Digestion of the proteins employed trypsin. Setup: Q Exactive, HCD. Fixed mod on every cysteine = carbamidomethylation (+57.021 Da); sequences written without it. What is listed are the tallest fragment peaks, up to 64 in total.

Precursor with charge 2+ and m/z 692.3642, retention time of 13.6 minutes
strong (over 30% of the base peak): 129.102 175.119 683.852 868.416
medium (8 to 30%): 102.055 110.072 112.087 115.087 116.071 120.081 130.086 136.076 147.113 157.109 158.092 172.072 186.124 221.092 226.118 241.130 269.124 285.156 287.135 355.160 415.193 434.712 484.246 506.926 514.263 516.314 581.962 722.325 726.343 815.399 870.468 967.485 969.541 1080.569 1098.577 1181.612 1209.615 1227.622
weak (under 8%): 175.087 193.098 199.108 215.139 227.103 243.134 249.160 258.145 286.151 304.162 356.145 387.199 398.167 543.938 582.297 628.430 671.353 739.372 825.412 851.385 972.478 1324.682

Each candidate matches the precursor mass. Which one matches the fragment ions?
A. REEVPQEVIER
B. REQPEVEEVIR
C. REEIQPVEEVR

Best fit: A
b and y ions with a match: 17 for A, 9 for B and 7 for C.

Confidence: secure
Annotated peaks:
mz,ion
175.119,y1+
304.162,y2+
516.314,y4+
870.468,y7+
969.541,y8+
1098.577,y9+
1227.622,y10+
286.151,b2+
415.193,b3+
514.263,b4+
739.372,b6+
868.416,b7+
434.712,b7++
967.485,b8+
484.246,b8++
1080.569,b9+
1209.615,b10+
157.109,y1-H2O+
158.092,y1-NH3+
287.135,y2-NH3+
269.124,b2-NH3+
398.167,b3-NH3+
851.385,b7-NH3+
387.199,a3+
1181.612,a10+
683.852,precursor-NH3++
215.139,int(IE-CO)
226.118,int(PQ)
243.134,int(IE)
355.160,int(PQE)
102.055,imm. E
112.087,imm. R-NH3